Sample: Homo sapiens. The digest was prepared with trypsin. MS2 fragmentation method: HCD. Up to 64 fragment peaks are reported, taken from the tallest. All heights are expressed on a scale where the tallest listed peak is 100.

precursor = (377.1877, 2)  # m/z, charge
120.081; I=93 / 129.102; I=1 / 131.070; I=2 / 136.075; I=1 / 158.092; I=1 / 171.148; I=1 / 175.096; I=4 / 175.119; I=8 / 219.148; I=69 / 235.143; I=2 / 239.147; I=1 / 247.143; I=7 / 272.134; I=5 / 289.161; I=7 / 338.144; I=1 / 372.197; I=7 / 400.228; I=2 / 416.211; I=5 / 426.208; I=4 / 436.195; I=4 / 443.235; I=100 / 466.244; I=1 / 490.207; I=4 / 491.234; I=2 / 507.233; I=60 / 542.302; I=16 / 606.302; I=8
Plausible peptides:
1) FVAM(+15.99)NR (very strong, 99%)
Modified residues: oxidation on M4
Chemical formula: C32H52N10O9S
Monoisotopic mass: 752.3639 Da
Mass error: -4.1 ppm
Protein match: Cytohesin-2 (CYTH2, Q99418)
Residues: 213-218
Taxon: Homo sapiens
Observed mass: 752.361 Da
Order not fixed by the main ion series: none
What each peak is:
y4-CH4SO: 443.235
immonium F: 120.081
a2: 219.148
y4: 507.233
y5-CH4SO: 542.302
y5: 606.302
y1: 175.119
b2: 247.143
y3-CH4SO: 372.197
y2: 289.161
y2-NH3: 272.134
y4-NH3: 490.207
y3: 436.195
y1-NH3: 158.092